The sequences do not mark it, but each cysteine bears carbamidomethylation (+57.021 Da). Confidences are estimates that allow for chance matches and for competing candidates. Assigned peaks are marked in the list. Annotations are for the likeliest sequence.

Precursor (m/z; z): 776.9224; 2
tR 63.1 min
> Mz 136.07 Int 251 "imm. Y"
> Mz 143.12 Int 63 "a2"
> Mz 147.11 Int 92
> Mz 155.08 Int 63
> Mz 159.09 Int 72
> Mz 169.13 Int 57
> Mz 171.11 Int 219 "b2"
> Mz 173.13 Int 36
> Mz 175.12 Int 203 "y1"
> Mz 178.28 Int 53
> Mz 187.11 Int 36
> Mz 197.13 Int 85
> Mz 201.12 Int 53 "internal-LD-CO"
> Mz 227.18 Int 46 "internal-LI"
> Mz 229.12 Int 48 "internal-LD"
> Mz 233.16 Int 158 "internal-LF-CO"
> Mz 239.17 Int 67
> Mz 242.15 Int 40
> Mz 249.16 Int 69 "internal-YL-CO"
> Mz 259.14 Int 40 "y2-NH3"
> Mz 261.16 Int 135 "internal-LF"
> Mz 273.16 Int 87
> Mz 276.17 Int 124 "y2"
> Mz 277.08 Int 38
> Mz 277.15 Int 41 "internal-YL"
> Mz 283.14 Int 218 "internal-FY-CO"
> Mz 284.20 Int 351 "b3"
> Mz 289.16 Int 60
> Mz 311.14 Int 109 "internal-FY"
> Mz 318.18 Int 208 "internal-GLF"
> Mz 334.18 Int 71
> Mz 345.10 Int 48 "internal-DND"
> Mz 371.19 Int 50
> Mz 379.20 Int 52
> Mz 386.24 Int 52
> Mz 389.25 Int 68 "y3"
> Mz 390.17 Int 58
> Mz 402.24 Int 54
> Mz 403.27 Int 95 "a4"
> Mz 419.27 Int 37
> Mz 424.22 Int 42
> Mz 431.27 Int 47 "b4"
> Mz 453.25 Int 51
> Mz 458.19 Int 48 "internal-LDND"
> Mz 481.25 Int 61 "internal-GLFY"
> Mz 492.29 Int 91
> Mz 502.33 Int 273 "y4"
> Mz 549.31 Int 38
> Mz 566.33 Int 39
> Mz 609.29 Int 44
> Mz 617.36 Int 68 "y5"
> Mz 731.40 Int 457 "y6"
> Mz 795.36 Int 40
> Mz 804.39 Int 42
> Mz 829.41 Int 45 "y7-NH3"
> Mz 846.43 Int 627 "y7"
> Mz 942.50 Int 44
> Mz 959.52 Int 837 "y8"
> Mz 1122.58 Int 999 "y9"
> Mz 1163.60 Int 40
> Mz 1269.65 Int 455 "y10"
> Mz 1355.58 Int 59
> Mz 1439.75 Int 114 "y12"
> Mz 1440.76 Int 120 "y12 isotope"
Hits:
  IGLFYLDNDLITR (0.99)
Mods: none
Molecular formula: C72H113N17O21
Calculated monoisotopic mass: 1551.8297 Da
Error: +0.4 ppm
Share of listed intensity explained: 80%
Bonds covered: 12 of 12
Measured neutral mass: 1551.830 Da

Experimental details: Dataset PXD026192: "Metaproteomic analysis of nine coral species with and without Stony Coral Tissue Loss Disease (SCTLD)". Experimental condition: organism: Dichocoenia stokesii; material: coral nubbin (tissue with skeleton). The proteins underwent trypsin digestion. Run on Orbitrap Fusion Lumos.